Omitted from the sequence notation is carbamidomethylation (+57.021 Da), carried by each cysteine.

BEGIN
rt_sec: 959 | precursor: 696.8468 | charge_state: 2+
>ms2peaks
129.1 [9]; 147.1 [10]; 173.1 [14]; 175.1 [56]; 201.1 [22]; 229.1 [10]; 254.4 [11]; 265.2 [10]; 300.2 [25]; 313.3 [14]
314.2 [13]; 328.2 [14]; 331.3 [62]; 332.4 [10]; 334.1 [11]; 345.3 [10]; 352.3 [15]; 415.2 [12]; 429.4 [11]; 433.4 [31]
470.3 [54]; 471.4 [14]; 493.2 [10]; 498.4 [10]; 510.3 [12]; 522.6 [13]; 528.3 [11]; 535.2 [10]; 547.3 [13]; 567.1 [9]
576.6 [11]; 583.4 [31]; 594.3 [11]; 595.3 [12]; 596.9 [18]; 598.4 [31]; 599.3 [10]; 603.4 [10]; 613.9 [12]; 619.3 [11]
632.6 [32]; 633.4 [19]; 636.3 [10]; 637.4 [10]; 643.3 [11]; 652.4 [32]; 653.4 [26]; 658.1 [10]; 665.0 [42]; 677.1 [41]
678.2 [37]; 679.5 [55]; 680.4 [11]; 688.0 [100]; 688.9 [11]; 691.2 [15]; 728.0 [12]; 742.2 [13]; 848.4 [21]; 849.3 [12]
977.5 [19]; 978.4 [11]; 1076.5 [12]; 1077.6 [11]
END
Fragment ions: y1 = 175.1 | y2 = 331.3 | y6^2+ = 433.4 | y8^2+ = 547.3 | y9^2+ = 596.9 | y10^2+ = 632.6 | b2 = 201.1 | b3 = 300.2 | b5 = 528.3 | b6 = 691.2 | y2-H2O = 313.3 | y6-NH3 = 848.4 | y8-NH3 = 1076.5 | b5-H2O = 510.3 | a2 = 173.1 | precursor-H2O^2+ = 688.0 | y6-NH3 13C = 849.3
Putative IDs:
1. EAVVEYQQDRR [99%]
Chemical formula: C58H93N19O21
Monoisotopic mass: 1391.6793 Da
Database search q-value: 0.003
Source protein: Glycerol-3-phosphate-acyltransferase (TGRH88_072770, A0A7J6K375)
Precursor neutral mass: 1391.679 Da

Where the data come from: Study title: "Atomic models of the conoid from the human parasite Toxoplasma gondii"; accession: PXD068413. The sample was obtained from Toxoplasma gondii. The protease here was trypsin. Instrument used: Orbitrap Eclipse. Fragment tolerance: 0.5 m/z.